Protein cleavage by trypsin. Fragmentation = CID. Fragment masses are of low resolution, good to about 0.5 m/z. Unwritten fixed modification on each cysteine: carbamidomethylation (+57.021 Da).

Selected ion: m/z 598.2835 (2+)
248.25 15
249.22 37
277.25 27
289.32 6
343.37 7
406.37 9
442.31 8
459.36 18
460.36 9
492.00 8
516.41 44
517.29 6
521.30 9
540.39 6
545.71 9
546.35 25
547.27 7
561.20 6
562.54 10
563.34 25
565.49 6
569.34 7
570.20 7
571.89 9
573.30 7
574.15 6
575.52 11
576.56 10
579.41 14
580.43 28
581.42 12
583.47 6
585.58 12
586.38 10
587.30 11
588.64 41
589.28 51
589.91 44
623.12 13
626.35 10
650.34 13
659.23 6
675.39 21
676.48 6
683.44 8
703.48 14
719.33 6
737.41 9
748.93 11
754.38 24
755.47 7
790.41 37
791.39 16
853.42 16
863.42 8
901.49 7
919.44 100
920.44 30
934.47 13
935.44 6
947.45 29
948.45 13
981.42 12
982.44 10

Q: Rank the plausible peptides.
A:
* YLEDESGLNR	very strong

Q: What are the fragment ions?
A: a2 (249.22); b2 (277.25); y2 (289.32); b3 (406.37); y4-NH3 (442.31); y4 (459.36); b4 (521.30); y5 (546.35); y5 isotope (547.27); precursor-H2O++ (589.28); b5 (650.34); y6 (675.39); y6 isotope (676.48); b6-H2O (719.33); b6 (737.41); y7 (790.41); y7 isotope (791.39); y8-H2O (901.49); y8 (919.44); y8 isotope (920.44)

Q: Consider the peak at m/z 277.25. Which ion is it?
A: m/z 277.25 = b2; the first 2 residues (YL), charge 1+.

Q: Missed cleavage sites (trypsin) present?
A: None present.

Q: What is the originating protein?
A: Septin-2 (CGI_10024245, K1PY30), residues 380 to 389; number of other genes with the same peptide: 6.

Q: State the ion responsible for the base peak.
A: The signal at m/z 919.44 is annotated y8: the last 8 residues (EDESGLNR), charge 1+.